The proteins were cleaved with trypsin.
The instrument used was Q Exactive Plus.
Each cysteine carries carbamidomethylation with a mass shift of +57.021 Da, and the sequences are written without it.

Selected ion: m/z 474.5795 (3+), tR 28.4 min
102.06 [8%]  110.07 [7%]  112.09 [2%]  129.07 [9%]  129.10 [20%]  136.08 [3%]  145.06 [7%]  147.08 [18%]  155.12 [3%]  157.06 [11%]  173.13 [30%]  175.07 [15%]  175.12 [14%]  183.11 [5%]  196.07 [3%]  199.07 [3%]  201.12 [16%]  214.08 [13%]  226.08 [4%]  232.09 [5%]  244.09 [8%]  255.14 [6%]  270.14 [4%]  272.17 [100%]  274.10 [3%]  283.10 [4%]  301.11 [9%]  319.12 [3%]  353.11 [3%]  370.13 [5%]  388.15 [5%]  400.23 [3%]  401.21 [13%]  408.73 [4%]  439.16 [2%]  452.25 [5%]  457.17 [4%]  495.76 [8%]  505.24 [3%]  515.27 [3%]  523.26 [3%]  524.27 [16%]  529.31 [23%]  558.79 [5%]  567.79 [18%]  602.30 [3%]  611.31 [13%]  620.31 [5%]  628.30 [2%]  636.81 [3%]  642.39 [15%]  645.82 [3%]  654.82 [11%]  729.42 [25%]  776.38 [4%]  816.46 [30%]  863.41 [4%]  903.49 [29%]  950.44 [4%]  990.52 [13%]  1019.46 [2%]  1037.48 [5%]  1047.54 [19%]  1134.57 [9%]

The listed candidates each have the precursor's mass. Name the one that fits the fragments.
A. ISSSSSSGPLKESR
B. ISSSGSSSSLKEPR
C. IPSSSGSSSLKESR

The answer is B, ISSSGSSSSLKEPR. Totals of matched b and y ions: 9 for A, 19 for B and 2 for C.

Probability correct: 99%
Fragment assignments:
102.06 → imm E
112.09 → imm R-NH3
145.06 → int(SG)
147.08 → int(SS-CO)
157.06 → int(SS-H2O)
173.13 → a2
175.07 → int(SS)
175.12 → y1
183.11 → b2-H2O
201.12 → b2
214.08 → int(SSG-H2O)
232.09 → int(SSG)
255.14 → y2-NH3
270.14 → b3-H2O
272.17 → y2
319.12 → int(SSSG)
401.21 → y3
408.73 → y7^2
452.25 → y8^2
495.76 → y9^2
515.27 → y10-H2O^2
524.27 → y10^2
529.31 → y4
558.79 → y11-H2O^2
567.79 → y11^2
602.30 → y12-H2O^2
611.31 → y12^2
642.39 → y5
645.82 → y13-H2O^2
654.82 → y13^2
729.42 → y6
816.46 → y7
903.49 → y8
990.52 → y9
1047.54 → y10
1134.57 → y11